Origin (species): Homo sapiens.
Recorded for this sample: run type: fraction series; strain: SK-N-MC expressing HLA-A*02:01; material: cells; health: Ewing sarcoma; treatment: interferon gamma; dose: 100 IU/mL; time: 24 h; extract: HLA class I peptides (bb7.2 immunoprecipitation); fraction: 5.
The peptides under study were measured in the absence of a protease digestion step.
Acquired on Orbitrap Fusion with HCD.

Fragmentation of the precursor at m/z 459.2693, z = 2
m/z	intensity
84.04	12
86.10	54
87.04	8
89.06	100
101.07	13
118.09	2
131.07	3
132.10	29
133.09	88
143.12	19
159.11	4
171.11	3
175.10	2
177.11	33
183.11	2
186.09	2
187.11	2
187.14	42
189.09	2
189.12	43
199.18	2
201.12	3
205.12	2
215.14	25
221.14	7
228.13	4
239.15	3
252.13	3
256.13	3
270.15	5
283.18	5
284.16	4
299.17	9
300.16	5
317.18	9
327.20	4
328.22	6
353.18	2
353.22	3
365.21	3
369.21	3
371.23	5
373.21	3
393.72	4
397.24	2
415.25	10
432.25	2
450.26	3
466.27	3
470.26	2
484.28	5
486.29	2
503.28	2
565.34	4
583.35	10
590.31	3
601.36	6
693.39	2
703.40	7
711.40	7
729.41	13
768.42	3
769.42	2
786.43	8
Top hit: TLLSSVQGL (very strong)
Modified residues: none; Molecular formula: C40H72N10O14; Precursor error: +1.2 ppm; Intensity explained: 51%; Bond coverage: 6 of 8; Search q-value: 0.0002; Measured neutral mass: 916.524 Da; Stretches of unproven order: T1-L2, S5-V6
Matched peaks: {"86.10": "Imm-L/I", "189.12": "y(2)", "187.14": "a(2)", "132.10": "y(1)", "215.14": "b(2)", "101.07": "Imm-Q", "729.41": "b(7)", "84.04": "Imm-Q-NH3", "415.25": "b(4)", "583.35": "b(6)-H2O", "317.18": "y(3)", "299.17": "y(3)-H2O", "786.43": "b(8)", "703.40": "y(7)", "711.40": "b(7)-H2O", "601.36": "b(6)", "328.22": "b(3)", "300.16": "y(3)-NH3", "484.28": "b(5)-H2O", "228.13": "VQ internal", "159.11": "SV-CO internal", "768.42": "b(8)-H2O", "201.12": "LS internal", "171.11": "y(2)-H2O", "450.26": "precursor-H2O 2+", "590.31": "y(6)", "397.24": "b(4)-H2O", "186.09": "QG internal", "503.28": "y(5)", "187.11": "SV internal", "183.11": "LS-H2O internal"}